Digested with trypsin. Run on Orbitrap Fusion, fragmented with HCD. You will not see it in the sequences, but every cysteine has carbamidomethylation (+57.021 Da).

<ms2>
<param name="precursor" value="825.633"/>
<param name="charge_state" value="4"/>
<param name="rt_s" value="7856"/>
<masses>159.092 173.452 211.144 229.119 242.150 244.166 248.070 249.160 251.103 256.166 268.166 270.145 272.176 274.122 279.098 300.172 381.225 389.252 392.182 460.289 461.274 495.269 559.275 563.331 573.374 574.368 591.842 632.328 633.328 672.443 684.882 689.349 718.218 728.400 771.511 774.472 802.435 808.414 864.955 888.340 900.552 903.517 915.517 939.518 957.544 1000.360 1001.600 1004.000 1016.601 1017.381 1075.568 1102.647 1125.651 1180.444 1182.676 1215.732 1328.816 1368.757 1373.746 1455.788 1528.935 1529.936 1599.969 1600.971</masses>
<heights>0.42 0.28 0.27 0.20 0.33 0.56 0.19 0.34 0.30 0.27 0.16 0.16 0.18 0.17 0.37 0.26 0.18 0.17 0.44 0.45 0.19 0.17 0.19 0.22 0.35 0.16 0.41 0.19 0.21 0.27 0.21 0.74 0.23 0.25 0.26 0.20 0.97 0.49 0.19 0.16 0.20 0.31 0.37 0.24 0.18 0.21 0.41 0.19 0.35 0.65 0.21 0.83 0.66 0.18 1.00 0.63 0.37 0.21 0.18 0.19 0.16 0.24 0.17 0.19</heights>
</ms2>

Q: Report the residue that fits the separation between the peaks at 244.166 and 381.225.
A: The difference is 137.059, which corresponds to histidine (H), residue mass 137.059.

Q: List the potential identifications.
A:
* IWDEDDNEYIDYICSWGPLILGHNHPK 0.99

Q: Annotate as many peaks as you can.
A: 244.166: y2, 381.225: y3, 495.269: y4, 632.328: y5, 689.349: y6, 802.435: y7, 915.517: y8, 1125.651: y10, 563.331: y10^2, 1182.676: y11, 591.842: y11^2, 1368.757: y12, 684.882: y12^2, 1455.788: y13, 728.400: y13^2, 808.414: y14^2, 864.955: y15^2, 1004.000: y17^2, 300.172: b2, 888.340: b7, 1017.381: b8, 1180.444: b9, 1000.360: b8-17, 272.176: a2, 211.144: int(PL), 229.119: int(ID), 248.070: int(CS), 251.103: int(DY-28), 268.166: int(GPL), 274.122: int(IC), 279.098: int(DY), 392.182: int(YID), 159.092: imm. W
Probably mixed in: AAIQNSTSVASLLLTTEVVIANKK/3 at m/z 824.48, with 256.166: b3, 389.252: y3, 460.289: y4, 573.374: y5, 672.443: y6, 771.511: y7, 900.552: y8, 1001.600: y9, 1102.647: y10, 1215.732: y11, 1328.816: y12, 1528.935: y14, 1599.969: y15